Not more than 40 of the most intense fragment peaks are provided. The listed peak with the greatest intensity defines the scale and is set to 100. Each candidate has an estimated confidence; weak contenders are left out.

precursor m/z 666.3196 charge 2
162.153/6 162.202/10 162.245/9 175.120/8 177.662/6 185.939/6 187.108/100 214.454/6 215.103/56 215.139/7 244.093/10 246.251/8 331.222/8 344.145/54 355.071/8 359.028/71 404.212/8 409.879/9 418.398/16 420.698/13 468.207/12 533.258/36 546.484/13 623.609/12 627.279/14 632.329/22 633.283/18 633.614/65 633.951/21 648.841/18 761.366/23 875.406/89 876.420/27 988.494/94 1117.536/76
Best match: DVELNEVEQEK (almost certain, 99%)
Modified residues: none
Backbone bonds with an ion: 7 of 10
From protein: 4F2 cell-surface antigen heavy chain-like (LOC113095064, A0A6P6P5N7)
Observed mass: 1330.625 Da
Order not fixed by the main ion series: D1-V2, Q9-K11
Fragment matches:
a2	187.11
y8	988.49
y7	875.41
y9	1117.54
b2	215.10
b3	344.15
y4	533.26
y6	761.37
y5	632.33
int NE	244.09
y3	404.21

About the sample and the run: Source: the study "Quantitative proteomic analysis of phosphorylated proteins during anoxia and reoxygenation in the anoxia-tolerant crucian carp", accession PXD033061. The analysed material came from Carassius carassius. Experimental condition: material: brain; extract: phosphopeptides (TiO2 enrichment). Proteins were digested with trypsin. Run on Q Exactive.